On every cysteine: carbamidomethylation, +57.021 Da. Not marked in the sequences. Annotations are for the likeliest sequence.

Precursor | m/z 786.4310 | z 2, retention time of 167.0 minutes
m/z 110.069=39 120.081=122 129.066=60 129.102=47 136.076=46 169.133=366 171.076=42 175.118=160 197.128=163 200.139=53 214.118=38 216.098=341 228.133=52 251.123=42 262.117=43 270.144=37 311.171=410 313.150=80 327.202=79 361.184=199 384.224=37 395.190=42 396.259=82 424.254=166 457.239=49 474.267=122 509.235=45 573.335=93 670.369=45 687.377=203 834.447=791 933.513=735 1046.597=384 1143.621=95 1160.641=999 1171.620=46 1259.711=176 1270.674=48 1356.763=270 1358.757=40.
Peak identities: y1 +R (175.12), y3 +GE (361.18), y4 +I (474.27), y5 +V (573.34), y6 +N (687.38), y7 +F (834.45), y8 +V (933.51), y9 +L (1046.60), y10 +N (1160.64), y11 +V (1259.71), y12 +P (1356.76), b2 +TN (216.10), b3 +P (313.15), y4-NH3 (457.24), y10-NH3 (1143.62), y12-NH3^2 (670.37), b4-NH3 (395.19), b5-NH3 (509.24), int PV-CO (169.13), int PV (197.13), int NL-CO (200.14), int VN (214.12), int NL (228.13), int FN (262.12), int NPV (311.17), int VNL (327.20), int NVIG (384.22), int PVNL (424.25), F immonium (120.08)
Putative IDs:
1. TNPVNLVFNVIGER [0.99]
Mods: none
Precursor error: +0.4 ppm
Intensity explained: 92%
Protein: Ig domain-containing protein (C4Q5U5)
Neutral mass: 1570.847 Da
Residues whose order the peaks leave open: T1-N2, G12-E13

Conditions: The material is from Schistosoma mansoni. Sample details: material: male head; time: adult, 45 days after mouse infection; sex: male. The sample was digested using trypsin.